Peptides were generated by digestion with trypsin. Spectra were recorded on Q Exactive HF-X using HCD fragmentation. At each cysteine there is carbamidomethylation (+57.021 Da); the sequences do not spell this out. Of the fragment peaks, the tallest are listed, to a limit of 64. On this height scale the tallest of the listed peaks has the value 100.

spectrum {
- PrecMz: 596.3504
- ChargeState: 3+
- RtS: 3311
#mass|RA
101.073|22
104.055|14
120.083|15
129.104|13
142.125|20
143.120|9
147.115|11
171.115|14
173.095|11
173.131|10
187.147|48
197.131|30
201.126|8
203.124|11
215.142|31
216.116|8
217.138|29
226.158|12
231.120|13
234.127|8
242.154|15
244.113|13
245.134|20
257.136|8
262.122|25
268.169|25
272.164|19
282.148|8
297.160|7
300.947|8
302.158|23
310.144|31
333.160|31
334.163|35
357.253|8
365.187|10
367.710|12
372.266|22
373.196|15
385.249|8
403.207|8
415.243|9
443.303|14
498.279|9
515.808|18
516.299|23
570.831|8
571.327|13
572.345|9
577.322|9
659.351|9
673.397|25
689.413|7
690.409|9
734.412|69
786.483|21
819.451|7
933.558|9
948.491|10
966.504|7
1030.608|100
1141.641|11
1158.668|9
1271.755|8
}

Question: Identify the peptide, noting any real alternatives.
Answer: ITAVMLQPFLTEAPKK
Confidence: 99%

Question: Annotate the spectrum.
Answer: 147.12 (y1+) | 372.27 (y3+) | 443.30 (y4+) | 572.35 (y5+) | 673.40 (y6+) | 786.48 (y7+) | 933.56 (y8+) | 1030.61 (y9+) | 515.81 (y9++) | 1158.67 (y10+) | 1271.76 (y11+) | 215.14 (b2+) | 385.25 (b4+) | 129.10 (y1-H2O+) | 1141.64 (y10-NH3+) | 570.83 (y10-H2O++) | 571.33 (y10-NH3++) | 197.13 (b2-H2O+) | 268.17 (b3-H2O+) | 498.28 (b5-H2O+) | 187.15 (a2+) | 357.25 (a4+) | 143.12 (AV-CO internal) | 171.12 (AV internal) | 173.10 (TA internal) | 203.12 (VM-CO internal) | 217.14 (ML-CO internal) | 226.16 (PK internal) | 231.12 (VM internal) | 242.15 (LQ internal) | 245.13 (ML internal) | 272.16 (TAV internal) | 302.16 (AVM internal) | 373.20 (MLQ internal) | 403.21 (TAVM internal) | 415.24 (AVML internal) | 659.35 (PFLTEA internal) | 101.07 (imm(Q)) | 104.06 (imm(M)) | 120.08 (imm(F))

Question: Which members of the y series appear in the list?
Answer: y1, y3, y4, y5, y6, y7, y8, y9, y10 and y11.